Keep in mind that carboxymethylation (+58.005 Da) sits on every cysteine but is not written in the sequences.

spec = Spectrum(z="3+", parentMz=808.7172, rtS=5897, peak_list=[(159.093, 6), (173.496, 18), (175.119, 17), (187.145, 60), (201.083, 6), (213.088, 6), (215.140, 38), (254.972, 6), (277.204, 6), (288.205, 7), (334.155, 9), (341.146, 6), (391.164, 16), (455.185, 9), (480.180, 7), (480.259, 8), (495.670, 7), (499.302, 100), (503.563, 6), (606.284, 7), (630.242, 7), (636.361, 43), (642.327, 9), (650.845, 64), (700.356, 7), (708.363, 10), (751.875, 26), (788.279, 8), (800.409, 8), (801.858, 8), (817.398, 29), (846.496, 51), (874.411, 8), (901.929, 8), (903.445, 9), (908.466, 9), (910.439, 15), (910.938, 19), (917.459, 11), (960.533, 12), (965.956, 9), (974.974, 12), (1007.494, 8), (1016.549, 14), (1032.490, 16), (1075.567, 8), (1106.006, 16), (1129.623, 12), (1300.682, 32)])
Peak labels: 175.119 y1 +R, 288.205 y2 +L, 499.302 y4 +PN, 636.361 y5 +H, 846.496 y7 +PI, 960.533 y8 +N, 1300.682 y11 +PEN, 650.845 y11++, 708.363 y12++ +D, 751.875 y13++ +S, 817.398 y14++ +M, 910.439 y15++ +W, 215.140 b2 +TL, 642.327 y11-NH3++, 901.929 y15-NH3++, 965.956 y16-NH3++, 187.145 a2, 213.088 int. DP, 341.146 int. PEN, 391.164 int. FDQ, 159.093 Imm-W, 910.938 y15++ isotope
Proposed peptide: TLFDQWMSDPENNPIHPNLR [0.99]
Error: -1.3 ppm
Intensity explained: 70%
Bond coverage: 12 of 19
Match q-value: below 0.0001
Precursor neutral mass: 2423.130 Da

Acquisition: The sample originates from Sus scrofa. The sample: material: vocal fold; treatment: decellularized. Digestion protease: trypsin. Mass spectrometer used: Orbitrap Fusion.